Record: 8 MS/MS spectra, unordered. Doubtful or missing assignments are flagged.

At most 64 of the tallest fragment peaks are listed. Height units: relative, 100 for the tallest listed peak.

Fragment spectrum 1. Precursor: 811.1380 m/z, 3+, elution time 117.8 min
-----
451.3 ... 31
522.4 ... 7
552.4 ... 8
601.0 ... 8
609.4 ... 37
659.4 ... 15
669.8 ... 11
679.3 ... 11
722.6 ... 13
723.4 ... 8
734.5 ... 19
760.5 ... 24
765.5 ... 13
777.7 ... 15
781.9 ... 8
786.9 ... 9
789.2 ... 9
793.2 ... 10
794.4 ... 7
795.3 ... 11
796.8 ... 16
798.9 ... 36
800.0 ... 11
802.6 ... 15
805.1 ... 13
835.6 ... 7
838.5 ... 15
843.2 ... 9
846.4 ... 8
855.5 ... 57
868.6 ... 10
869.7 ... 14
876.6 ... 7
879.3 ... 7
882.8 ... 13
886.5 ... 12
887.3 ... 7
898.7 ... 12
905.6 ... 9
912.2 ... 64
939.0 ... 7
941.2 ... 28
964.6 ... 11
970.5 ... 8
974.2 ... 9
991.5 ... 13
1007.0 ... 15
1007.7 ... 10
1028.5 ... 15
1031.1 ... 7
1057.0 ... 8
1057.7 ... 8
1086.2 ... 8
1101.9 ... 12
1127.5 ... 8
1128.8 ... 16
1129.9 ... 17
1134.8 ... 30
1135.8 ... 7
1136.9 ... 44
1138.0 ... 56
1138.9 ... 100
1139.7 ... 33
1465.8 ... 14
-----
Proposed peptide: [+304.2071]-NMEINK[+304.2071]EELLGTK[+304.2071]
Confidence in the match: firm
Modified residues: a TMTpro tag on the N-terminus, a TMTpro tag on K6 and a TMTpro tag on K13
Formula: C88[13C]21H186N20[15N]6O32S
Monoisotopic mass: 2430.3974 Da
Mass error: -2.1 ppm
Taxon: Homo sapiens
Order taken from the database: M2-E3, I4-K6
Marked peaks: 451.3 [y1] | 552.4 [y2] | 609.4 [y3] | 722.6 [y4] | 835.6 [y5] | 964.6 [y6] | 1007.0 [y12^2] | 679.3 [b3] | 669.8 [b6^2] | 734.5 [b7^2] | 798.9 [b8^2] | 855.5 [b9^2] | 912.2 [b10^2] | 991.5 [b12^2] | 846.4 [b9-H2O^2] | 522.4 [a2] | 805.1 [p-H2O^3]

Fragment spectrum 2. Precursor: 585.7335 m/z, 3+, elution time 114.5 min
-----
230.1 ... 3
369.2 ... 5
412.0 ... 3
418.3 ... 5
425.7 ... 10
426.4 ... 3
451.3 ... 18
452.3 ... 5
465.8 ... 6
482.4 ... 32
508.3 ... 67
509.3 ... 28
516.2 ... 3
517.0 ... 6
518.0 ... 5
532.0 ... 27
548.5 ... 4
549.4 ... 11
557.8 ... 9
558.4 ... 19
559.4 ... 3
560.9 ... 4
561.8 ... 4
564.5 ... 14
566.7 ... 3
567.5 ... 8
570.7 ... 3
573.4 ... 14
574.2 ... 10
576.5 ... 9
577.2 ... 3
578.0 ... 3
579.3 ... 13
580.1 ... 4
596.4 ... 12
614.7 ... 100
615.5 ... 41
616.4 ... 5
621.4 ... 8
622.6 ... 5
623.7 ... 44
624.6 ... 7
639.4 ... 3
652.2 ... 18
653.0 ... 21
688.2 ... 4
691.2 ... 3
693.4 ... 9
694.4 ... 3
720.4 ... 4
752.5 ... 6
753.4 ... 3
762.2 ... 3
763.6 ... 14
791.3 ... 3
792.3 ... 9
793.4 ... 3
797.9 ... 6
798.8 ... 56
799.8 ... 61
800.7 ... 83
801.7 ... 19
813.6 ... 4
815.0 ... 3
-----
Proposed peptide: [+304.2071]-K[+304.2071]LLVELK[+304.2071]
Confidence in the match: firm
Modified residues: a TMTpro tag on the N-terminus, a TMTpro tag on K1 and a TMTpro tag on K7
Formula: C64[13C]21H150N12[15N]6O19
Monoisotopic mass: 1754.1851 Da
Mass error: -3.7 ppm
Taxon: Homo sapiens
Order taken from the database: K1-L2
Marked peaks: 451.3 [y1] | 564.5 [y2] | 693.4 [y3] | 792.3 [y4] | 425.7 [b2^2] | 482.4 [b3^2] | 532.0 [b4^2] | 596.4 [b5^2] | 653.0 [b6^2] | 452.3 [y1 isotope] | 694.4 [y3 isotope] | 793.4 [y4 isotope]

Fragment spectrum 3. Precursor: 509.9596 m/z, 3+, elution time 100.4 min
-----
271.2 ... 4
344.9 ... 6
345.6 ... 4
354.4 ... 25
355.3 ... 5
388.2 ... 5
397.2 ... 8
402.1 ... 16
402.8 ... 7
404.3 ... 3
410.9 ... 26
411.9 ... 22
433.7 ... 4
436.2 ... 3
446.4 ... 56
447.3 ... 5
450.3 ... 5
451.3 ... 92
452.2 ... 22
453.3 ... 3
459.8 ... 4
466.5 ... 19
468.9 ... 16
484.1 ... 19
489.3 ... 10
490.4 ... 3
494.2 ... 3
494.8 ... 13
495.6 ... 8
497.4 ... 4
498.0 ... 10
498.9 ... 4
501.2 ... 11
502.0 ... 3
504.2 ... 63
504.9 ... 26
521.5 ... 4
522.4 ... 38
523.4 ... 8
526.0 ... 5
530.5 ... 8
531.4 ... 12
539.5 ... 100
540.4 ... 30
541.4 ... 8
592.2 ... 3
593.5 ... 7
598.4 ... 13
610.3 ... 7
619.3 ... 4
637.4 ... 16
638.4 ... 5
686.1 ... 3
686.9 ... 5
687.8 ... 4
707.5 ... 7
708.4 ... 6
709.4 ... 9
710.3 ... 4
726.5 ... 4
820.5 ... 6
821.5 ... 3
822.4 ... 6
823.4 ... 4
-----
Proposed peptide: [+304.2071]-MSSPLADAK[+304.2071]
Confidence in the match: firm
Modified residues: a TMTpro tag on the N-terminus and a TMTpro tag on K9
Formula: C54[13C]14H116N12[15N]4O20S
Monoisotopic mass: 1526.8624 Da
Mass error: -3.5 ppm
Taxon: Homo sapiens
Order taken from the database: none
Marked peaks: 451.3 [y1] | 522.4 [y2] | 637.4 [y3] | 436.2 [b1] | 610.3 [b3] | 707.5 [b4] | 354.4 [b4^2] | 820.5 [b5] | 410.9 [b5^2] | 446.4 [b6^2] | 539.5 [b8^2] | 530.5 [b8-H2O^2] | 452.2 [y1 isotope] | 638.4 [y3 isotope]

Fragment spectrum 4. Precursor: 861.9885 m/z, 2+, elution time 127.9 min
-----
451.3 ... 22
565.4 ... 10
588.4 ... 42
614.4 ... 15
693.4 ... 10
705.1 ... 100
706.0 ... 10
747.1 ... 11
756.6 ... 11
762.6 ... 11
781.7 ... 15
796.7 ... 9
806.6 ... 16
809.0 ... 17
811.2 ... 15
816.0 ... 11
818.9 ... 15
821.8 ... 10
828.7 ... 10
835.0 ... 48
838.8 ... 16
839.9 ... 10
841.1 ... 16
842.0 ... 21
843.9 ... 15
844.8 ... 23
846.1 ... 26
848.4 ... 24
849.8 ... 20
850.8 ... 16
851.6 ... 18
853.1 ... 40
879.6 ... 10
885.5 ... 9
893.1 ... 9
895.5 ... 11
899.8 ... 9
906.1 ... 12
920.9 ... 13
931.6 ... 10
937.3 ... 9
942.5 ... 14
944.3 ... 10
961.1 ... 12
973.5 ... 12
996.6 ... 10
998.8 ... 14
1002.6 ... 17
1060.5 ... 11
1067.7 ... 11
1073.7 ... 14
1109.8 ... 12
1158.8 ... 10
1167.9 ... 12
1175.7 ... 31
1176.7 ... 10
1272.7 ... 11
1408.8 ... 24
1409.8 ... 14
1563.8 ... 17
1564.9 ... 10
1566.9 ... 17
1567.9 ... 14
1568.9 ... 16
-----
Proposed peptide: [+304.2071]-TLMMNTLYK[+304.2071]
Confidence in the match: good
Modified residues: a TMTpro tag on the N-terminus and a TMTpro tag on K9
Formula: C65[13C]14H133N13[15N]4O20S2
Monoisotopic mass: 1721.9705 Da
Mass error: -4.7 ppm
Taxon: Homo sapiens
Order taken from the database: T1-M3
Marked peaks: 451.3 [y1] | 614.4 [y2] | 942.5 [y5] | 1073.7 [y6] | 895.5 [b5] | 996.6 [b6] | 1109.8 [b7] | 1272.7 [b8] | 853.1 [p-H2O^2]

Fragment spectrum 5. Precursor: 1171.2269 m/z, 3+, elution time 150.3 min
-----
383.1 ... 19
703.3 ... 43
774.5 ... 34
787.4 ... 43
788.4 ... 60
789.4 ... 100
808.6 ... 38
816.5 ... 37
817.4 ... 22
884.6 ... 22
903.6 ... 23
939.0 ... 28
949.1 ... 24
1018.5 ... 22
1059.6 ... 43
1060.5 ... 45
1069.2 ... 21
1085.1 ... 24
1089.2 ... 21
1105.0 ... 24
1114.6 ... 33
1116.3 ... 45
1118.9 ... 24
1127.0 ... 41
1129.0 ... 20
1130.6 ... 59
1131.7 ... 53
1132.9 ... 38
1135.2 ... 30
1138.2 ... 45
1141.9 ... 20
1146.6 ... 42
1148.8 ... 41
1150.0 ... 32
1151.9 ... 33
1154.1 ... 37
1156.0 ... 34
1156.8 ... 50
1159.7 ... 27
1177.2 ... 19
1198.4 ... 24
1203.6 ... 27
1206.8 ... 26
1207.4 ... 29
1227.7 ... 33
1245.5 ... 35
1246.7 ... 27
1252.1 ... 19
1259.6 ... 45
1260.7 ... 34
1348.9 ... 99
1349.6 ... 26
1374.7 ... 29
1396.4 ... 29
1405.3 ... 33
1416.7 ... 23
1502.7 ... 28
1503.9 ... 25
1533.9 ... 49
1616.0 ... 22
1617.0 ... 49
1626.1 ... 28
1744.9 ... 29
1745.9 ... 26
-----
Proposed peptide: [+304.2071]-IDQIEDLQDQLEDM[+15.9949]MEDANEIQEALSR
Confidence in the match: tentative
Lower-ranked matches: [+304.2071]-IDQIEDLQDQLEDMM[+15.9949]EDANEIQEALSR [speculative]
Taxon: Homo sapiens
Marked peaks under the best match: 703.3 [y6] | 816.5 [y7] | 1059.6 [y9] | 1130.6 [y10] | 1245.5 [y11] | 884.6 [y15^2] | 949.1 [y16^2] | 1127.0 [y19^2] | 774.5 [b4] | 903.6 [b5] | 1018.5 [b6] | 1259.6 [b8] | 1502.7 [b10] | 1616.0 [b11] | 1744.9 [b12] | 1348.9 [b20^2] | 1405.3 [b21^2] | 1533.9 [b23^2] | 1626.1 [b25^2] | 1396.4 [b21-H2O^2] | 1617.0 [b25-H2O^2] | 1060.5 [b15-H2O^2 or y18-H2O^2] | 1374.7 [y12 or b9] | 817.4 [y7 isotope] | 1246.7 [y11 isotope] | 1260.7 [b8 isotope] | 1503.9 [b10 isotope] | 1745.9 [b12 isotope]

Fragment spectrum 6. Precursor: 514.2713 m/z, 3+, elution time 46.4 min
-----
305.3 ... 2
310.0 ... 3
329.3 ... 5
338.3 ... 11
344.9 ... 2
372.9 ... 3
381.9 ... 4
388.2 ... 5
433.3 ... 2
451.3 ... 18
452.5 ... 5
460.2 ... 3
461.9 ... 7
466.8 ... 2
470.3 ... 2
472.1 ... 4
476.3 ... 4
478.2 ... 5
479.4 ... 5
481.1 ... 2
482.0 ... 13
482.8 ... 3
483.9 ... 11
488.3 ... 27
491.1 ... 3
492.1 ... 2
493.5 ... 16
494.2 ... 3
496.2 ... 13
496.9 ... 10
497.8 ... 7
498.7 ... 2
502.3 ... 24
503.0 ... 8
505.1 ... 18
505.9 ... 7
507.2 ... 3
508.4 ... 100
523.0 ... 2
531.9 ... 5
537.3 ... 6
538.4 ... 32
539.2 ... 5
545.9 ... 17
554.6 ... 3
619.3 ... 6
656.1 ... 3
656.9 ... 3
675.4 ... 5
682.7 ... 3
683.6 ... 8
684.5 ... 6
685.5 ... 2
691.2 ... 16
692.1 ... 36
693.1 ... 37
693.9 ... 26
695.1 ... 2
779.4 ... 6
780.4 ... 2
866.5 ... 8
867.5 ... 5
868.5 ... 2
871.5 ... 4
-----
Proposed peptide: [+304.2071]-ANEC[+57.0215]SHSK[+304.2071]
Confidence in the match: good
Modified residues: a TMTpro tag on the N-terminus, carbamidomethylation on C4 and a TMTpro tag on K8
Formula: C51[13C]14H107N15[15N]4O21S
Monoisotopic mass: 1539.7961 Da
Mass error: -2.6 ppm
Taxon: Homo sapiens
Order taken from the database: A1-E3
Marked peaks: 451.3 [y1] | 538.4 [y2] | 675.4 [y3] | 338.3 [y3^2] | 619.3 [b3] | 779.4 [b4] | 866.5 [b5] | 502.3 [b6^2] | 545.9 [b7^2] | 493.5 [b6-H2O^2] | 508.4 [p-H2O^3] | 452.5 [y1 isotope] | 539.2 [y2 isotope] | 780.4 [b4 isotope] | 867.5 [b5 isotope]

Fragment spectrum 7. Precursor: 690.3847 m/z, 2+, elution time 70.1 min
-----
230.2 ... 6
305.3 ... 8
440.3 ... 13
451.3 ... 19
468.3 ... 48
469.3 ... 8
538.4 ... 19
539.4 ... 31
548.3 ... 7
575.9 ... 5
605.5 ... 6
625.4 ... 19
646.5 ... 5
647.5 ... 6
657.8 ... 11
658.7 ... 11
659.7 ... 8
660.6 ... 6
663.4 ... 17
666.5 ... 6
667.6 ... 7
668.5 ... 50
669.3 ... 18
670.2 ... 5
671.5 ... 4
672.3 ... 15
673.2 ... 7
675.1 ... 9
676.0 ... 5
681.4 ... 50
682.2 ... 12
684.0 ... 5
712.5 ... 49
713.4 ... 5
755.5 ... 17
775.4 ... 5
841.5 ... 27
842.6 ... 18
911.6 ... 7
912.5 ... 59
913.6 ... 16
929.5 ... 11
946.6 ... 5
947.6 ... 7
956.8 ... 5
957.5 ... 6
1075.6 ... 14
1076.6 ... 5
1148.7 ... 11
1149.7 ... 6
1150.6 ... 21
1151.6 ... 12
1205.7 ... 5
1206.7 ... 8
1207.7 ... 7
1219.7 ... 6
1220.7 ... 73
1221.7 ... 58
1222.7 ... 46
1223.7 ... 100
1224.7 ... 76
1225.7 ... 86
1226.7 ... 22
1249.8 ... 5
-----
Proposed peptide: [+304.2071]-YAESSSK[+304.2071]
Confidence in the match: firm
Modified residues: a TMTpro tag on the N-terminus and a TMTpro tag on K7
Formula: C48[13C]14H100N10[15N]4O20
Monoisotopic mass: 1378.7589 Da
Mass error: -3.0 ppm
Taxon: Homo sapiens
Order taken from the database: none
Marked peaks: 451.3 [y1] | 538.4 [y2] | 625.4 [y3] | 712.5 [y4] | 841.5 [y5] | 912.5 [y6] | 468.3 [b1] | 539.4 [b2] | 668.5 [b3] | 755.5 [b4] | 929.5 [b6] | 911.6 [b6-H2O] | 440.3 [a1] | 681.4 [p-H2O^2] | 469.3 [b1 isotope] | 669.3 [b3 isotope] | 713.4 [y4 isotope] | 913.6 [y6 isotope]

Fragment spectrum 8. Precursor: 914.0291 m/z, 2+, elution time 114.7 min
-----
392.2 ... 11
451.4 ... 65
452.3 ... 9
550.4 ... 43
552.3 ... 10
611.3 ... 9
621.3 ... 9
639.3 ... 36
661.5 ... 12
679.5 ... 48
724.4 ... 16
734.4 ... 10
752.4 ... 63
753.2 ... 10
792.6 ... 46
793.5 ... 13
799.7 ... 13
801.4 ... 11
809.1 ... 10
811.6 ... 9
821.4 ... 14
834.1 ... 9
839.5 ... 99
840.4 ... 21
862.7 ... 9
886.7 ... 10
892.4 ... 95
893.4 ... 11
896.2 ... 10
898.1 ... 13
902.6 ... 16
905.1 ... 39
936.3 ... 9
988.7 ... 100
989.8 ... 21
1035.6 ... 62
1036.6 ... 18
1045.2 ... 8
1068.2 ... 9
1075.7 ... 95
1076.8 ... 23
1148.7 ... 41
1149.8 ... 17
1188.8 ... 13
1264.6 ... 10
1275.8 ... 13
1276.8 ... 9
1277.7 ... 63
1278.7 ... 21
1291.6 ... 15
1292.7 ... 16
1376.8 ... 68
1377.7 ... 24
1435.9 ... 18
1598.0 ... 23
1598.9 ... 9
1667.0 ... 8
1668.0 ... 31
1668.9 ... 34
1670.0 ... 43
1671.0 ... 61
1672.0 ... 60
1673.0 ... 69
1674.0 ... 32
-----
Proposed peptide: [+304.2071]-SC[+57.0215]SISPVLEVK[+304.2071]
Confidence in the match: firm
Modified residues: a TMTpro tag on the N-terminus, carbamidomethylation on C2 and a TMTpro tag on K11
Formula: C68[13C]14H141N15[15N]4O24S
Monoisotopic mass: 1826.0469 Da
Mass error: -1.8 ppm
Taxon: Homo sapiens
Order taken from the database: P6-V7
Marked peaks: 451.4 [y1] | 550.4 [y2] | 679.5 [y3] | 792.6 [y4] | 988.7 [y6] | 1075.7 [y7] | 1188.8 [y8] | 1275.8 [y9] | 1435.9 [y10] | 392.2 [b1] | 552.3 [b2] | 639.3 [b3] | 752.4 [b4] | 839.5 [b5] | 1035.6 [b7] | 1148.7 [b8] | 1277.7 [b9] | 1376.8 [b10] | 661.5 [y3-H2O] | 621.3 [b3-H2O] | 734.4 [b4-H2O] | 821.4 [b5-H2O] | 611.3 [a3] | 724.4 [a4] | 905.1 [p-H2O^2] | 452.3 [y1 isotope] | 753.2 [b4 isotope] | 793.5 [y4 isotope] | 840.4 [b5 isotope] | 989.8 [y6 isotope] | 1036.6 [b7 isotope] | 1076.8 [y7 isotope] | 1149.8 [b8 isotope] | 1276.8 [y9 isotope] | 1278.7 [b9 isotope] | 1377.7 [b10 isotope]

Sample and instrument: The biological source of the sample is Homo sapiens. Experimental condition: strain: HEK293A; material: cells; extract: streptavidin pulldown of biotinylated proteins; multiplexed conditions: Galphaq(Q209L)-TurboID, Galphaq(wild type)-TurboID, TurboID-CaaX control. The peptides come from proteins digested with trypsin. Instrument: Orbitrap Fusion (fragmentation by CID). Fragments were measured at unit resolution, so match them within 0.5 m/z.